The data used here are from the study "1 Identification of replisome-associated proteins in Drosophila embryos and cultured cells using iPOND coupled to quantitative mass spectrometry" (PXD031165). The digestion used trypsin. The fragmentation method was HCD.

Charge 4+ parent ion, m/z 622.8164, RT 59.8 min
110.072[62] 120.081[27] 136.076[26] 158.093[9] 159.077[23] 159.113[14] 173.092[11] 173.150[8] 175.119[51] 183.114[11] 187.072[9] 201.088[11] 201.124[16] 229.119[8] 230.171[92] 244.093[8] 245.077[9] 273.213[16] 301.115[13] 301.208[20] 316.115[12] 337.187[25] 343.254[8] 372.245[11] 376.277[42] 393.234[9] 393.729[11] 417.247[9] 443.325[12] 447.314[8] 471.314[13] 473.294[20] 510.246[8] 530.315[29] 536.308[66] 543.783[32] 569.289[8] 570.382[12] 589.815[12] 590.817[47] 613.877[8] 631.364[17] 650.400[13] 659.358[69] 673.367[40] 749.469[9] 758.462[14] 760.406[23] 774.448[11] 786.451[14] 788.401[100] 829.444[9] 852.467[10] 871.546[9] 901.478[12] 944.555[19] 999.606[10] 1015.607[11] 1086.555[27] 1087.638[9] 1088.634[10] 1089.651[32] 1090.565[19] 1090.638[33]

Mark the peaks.
Imm-H 110.072
internal TG 159.077
internal AT 173.092
internal GE 187.072
internal AE 201.088
internal EV-CO 201.124
internal EV 229.119
tag ion 230.171
internal GAD 244.093
internal ED 245.077
a1 273.213
internal GGAD 301.115
b1 301.208
internal GEE 316.115
y3(2+) 337.187
b2 372.245
y1 376.277
y4(2+) 393.729
b3 473.294
b4 530.315
y2 536.308
y8(2+) 543.783
a5 631.364
b5 659.358
y3 673.367
a6 760.406
y4 786.451
b6 788.401
y5 901.478
y8 1086.555

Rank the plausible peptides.
[TMT6plex]-AATGEEVSAEDLGGADLHC[Carbamidomethyl]K[TMT6plex] (99%)

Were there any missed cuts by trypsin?
There are none.

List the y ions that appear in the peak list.
y1, y2, y3, y4, y5 and y8.

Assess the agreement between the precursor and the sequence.
Referenced to the computed m/z of 622.8152, the error is +1.9 ppm.

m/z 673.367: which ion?
m/z 673.367 = y3; the last 3 residues (HCK), charge 1+.